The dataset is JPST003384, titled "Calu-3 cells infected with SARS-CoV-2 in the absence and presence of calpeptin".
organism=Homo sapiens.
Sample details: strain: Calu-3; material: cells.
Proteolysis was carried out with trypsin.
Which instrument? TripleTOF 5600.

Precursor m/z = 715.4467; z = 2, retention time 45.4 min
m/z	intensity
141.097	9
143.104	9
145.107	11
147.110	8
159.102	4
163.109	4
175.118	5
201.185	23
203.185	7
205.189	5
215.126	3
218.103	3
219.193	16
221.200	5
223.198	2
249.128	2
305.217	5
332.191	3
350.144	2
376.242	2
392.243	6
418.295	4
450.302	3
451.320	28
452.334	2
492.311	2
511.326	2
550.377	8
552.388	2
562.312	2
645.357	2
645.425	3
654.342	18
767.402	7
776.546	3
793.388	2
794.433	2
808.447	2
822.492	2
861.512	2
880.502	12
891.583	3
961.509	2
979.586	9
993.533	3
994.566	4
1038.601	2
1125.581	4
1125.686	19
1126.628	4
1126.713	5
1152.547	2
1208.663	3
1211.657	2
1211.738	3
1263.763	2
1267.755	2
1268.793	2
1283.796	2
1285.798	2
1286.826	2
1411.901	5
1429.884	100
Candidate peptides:
#1 (itraq8)-SFDLLVK(itraq8)	highly likely, 95%
Molecular formula: C53[13C]14H112N14[15N]2O17
Calculated mass: 1428.8802 Da
Error: -0.9 ppm
Intensity explained: 44%
Cleavages seen: 5 of 6
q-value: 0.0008
Protein match: Calcyclin-binding protein (CACYBP, Q9HB71)
Organism: Homo sapiens
Precursor neutral mass: 1428.879 Da
Residues the ladder does not order: none
Ion assignments:
392.243  b1
451.320  y1
511.326  a2
550.377  y2
654.342  b3
776.546  y4
880.502  b5
891.583  y5
979.586  b6
1429.884  p